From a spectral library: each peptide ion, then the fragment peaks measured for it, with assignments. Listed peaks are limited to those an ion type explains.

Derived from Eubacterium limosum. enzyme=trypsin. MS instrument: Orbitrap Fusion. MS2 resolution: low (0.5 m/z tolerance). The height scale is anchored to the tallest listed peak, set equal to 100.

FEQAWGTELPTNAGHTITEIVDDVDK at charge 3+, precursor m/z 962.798
277.21 2 b2
405.08 3 b3
476.22 8 y4 or b4
591.36 2 y5
662.31 13 b5
663.34 3 b5 iso1
871.39 10 b16++
913.26 37 y17++
949.57 2 b8
1042.48 3 b19++
1044.52 2 b9-H2O
1045.58 1 b9-H2O iso1
1062.66 8 b9
1085.00 23 y20++
1113.33 100 y21++
1206.04 9 y22++ or b22++
1241.89 17 y23++
ID confidence: very strong

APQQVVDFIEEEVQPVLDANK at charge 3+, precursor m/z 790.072
261.22 3 y2
332.25 3 y3
378.71 3 y7++
425.28 5 b4
442.85 7 y8++
447.27 28 y4
448.22 5 y4 iso1
524.27 10 b5
525.29 4 b5 iso1
542.41 3 y5-H2O
560.32 12 y5
561.35 3 y5 iso1
606.41 2 b6-NH3
621.56 3 y11++
623.42 39 b6
624.43 9 b6 iso1
629.01 3 b11++
685.89 4 y12++
693.30 31 b12++
738.37 8 b7
743.08 100 b13++
756.46 99 y7
757.48 34 y7 iso1
855.64 4 b15++
867.52 10 b8-H2O or y8-NH3
884.52 45 y8
905.28 21 b16++
961.68 36 b17++
983.59 11 y9
984.65 5 y9 iso1
998.54 25 b9
999.55 13 b9 iso1
1019.03 2 b18++
1054.74 3 b19++
1111.78 4 b20++
1127.68 11 b10
1128.60 3 b10 iso1
1256.65 6 b11
1257.73 3 b11 iso1
1385.73 14 b12
1386.75 9 b12 iso1
1484.75 11 b13
1485.80 9 b13 iso1
1612.82 18 b14
1613.90 14 b14 iso1
ID confidence: very strong

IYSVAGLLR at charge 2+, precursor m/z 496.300
249.12 21 a2
277.18 20 b2
288.22 5 y2
346.26 5 b3-H2O
401.23 7 y3
445.22 10 b4-H2O
446.33 2 b4-H2O iso1
458.34 18 y4
459.24 4 y4 iso1
487.46 100 precursor-H2O++
529.39 21 y5
530.40 8 y5 iso1
534.34 7 b5
591.39 11 b6
592.32 3 b6 iso1
628.40 5 y6
629.40 2 y6 iso1
715.45 56 y7
716.43 21 y7 iso1
789.51 27 a8
ID confidence: very strong